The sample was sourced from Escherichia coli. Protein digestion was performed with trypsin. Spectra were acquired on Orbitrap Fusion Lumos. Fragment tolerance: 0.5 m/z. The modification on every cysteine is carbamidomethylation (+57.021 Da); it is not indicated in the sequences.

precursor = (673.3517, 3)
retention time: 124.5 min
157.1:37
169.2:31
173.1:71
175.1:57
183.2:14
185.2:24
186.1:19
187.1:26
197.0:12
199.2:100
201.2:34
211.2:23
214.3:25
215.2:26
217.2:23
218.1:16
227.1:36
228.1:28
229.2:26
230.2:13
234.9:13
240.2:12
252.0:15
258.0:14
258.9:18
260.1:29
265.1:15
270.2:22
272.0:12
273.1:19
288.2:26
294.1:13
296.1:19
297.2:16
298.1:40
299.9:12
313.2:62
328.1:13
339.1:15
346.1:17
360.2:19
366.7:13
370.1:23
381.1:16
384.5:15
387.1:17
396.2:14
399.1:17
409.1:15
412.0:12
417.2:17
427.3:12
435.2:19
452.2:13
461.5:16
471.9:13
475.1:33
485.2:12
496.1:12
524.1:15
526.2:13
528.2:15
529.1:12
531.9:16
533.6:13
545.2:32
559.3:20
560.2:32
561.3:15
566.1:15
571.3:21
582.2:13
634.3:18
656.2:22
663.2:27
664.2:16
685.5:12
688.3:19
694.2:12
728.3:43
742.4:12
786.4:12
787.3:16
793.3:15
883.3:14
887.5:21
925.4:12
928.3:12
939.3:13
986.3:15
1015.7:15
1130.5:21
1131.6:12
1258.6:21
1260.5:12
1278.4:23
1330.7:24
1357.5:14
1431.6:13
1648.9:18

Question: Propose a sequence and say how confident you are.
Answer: LLSLCGPFDDNIKQLER
Probability correct: 99%

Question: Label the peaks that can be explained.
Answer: 157.1 y1-H2O; 175.1 y1; 199.2 a2; 227.1 b2; 296.1 b3-H2O; 399.1 y3-H2O or a4; 409.1 b4-H2O; 417.2 y3; 427.3 b4; 528.2 y4-NH3; 545.2 y4; 560.2 b10++; 566.1 y9++; 688.3 y11++; 728.3 b13-H2O++; 786.4 y6; 1015.7 y8; 1130.5 y9; 1131.6 y9 13C; 1431.6 y12

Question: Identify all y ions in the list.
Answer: y1, y3, y4, y6, y8, y9, y11 and y12.

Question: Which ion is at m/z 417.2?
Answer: The m/z 417.2 peak is y3, meaning the last 3 residues (LER), charge 1+.

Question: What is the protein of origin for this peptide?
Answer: PhoH-like protein (ybeZ, P0A9K5), residues 18 to 34.